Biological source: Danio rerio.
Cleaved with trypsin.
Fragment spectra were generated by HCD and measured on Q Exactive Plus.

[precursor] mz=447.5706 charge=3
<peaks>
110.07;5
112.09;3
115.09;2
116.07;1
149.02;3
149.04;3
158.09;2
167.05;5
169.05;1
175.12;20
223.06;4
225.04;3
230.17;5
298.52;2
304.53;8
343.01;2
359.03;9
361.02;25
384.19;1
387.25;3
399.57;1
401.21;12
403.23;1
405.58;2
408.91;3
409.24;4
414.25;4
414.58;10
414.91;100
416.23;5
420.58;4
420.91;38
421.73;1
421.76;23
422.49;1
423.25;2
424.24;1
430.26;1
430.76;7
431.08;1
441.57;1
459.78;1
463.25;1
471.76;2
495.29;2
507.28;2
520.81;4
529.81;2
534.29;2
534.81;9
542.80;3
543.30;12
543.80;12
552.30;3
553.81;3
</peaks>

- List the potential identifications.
  1) (+229.16)-ADK(+229.16)S(+79.97)PER, 98%

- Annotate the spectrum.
  112.09,Imm-R-NH3
158.09,y1-NH3
175.12,y1
230.17,cleaved tag
384.19,y3-NH3
387.25,b3++
401.21,y3
414.25,y5-H3PO4++
414.91,precursor-H3PO4+++
416.23,b2
421.76,b4-H3PO4++
441.57,precursor-H2O+++
463.25,y5++
471.76,y6-H3PO4++
534.81,b6-H3PO4++

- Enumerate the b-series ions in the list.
  b2 and b3.

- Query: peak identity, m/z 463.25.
  m/z 463.25 = y5++; the last 5 residues (KSPER), charge 2+.

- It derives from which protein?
  Zinc finger CCCH domain-containing protein 11A isoform X1 (zc3h11a, A0AC58GPE8), residues 402 to 408.